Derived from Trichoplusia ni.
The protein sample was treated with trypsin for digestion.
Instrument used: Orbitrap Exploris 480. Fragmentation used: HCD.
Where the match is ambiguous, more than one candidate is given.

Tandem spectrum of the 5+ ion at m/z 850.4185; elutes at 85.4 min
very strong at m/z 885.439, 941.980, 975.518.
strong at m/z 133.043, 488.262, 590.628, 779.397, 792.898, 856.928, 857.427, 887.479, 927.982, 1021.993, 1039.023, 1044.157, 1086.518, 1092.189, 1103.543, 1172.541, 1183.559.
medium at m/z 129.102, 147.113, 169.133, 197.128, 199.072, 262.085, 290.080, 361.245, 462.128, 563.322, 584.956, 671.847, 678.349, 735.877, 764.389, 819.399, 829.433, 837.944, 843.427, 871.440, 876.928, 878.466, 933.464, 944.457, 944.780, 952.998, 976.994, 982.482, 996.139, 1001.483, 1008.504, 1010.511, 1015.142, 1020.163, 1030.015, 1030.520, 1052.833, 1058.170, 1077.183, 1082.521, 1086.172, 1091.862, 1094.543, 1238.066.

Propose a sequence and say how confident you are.
- ELTMRAREQLNQGGQGLC[+57.0215]EGDMVTRINNTPVTDAMTLK (0.99)

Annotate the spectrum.
y1 at 147.113 | y3 at 361.245 | y5 at 563.322 | y6 at 678.349 | y7 at 779.397 | y8 at 878.466 | y9 at 975.518 | y9 2+ at 488.262 | y15 2+ at 837.944 | y16 2+ at 887.479 | y17 2+ at 952.998 | y18 2+ at 1010.511 | y19 2+ at 1039.023 | y20 2+ at 1103.543 | y21 2+ at 1183.559 | b11 2+ at 671.847 | b12 2+ at 735.877 | b13 2+ at 764.389 | b14 2+ at 792.898 | b15 2+ at 856.928 | b16 2+ at 885.439 | b16 3+ at 590.628 | b17 2+ at 941.980 | b18 2+ at 1021.993 | b19 2+ at 1086.518 | b21 2+ at 1172.541 | b22 2+ at 1238.066 | b25 3+ at 944.457 | b27 3+ at 1020.163 | b28 3+ at 1058.170 | b29 3+ at 1091.862 | y1-H2O at 129.102 | y15-NH3 2+ at 829.433 | y19-H2O 2+ at 1030.015 | y19-NH3 2+ at 1030.520 | y20-H2O 2+ at 1094.543 | b16-NH3 2+ at 876.928 | b17-NH3 2+ at 933.464 | internal-PV-CO at 169.133 | internal-PV at 197.128 | internal-C[+57.0215]E-CO at 262.085 | internal-C[+57.0215]E at 290.080 | internal-C[+57.0215]EGD at 462.128 | immonium C(cam) at 133.043 | b15 2+ isotope at 857.427 | b29 3+ isotope at 1092.189

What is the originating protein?
Tight junction protein ZO-1-like isoform X1 (LOC113499368, A0A7E5W4N3), residues 299 to 336.

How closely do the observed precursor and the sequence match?
The calculated m/z comes out at 850.4184, for an error of +0.1 ppm.

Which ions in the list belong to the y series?
y1, y3, y5, y6, y7, y8, y9, y15, y16, y17, y18, y19, y20 and y21.

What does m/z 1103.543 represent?
Peak at m/z 1103.543, assigned y20 2+: the last 20 residues (EGDMVTRINNTPVTDAMTLK), charge 2+.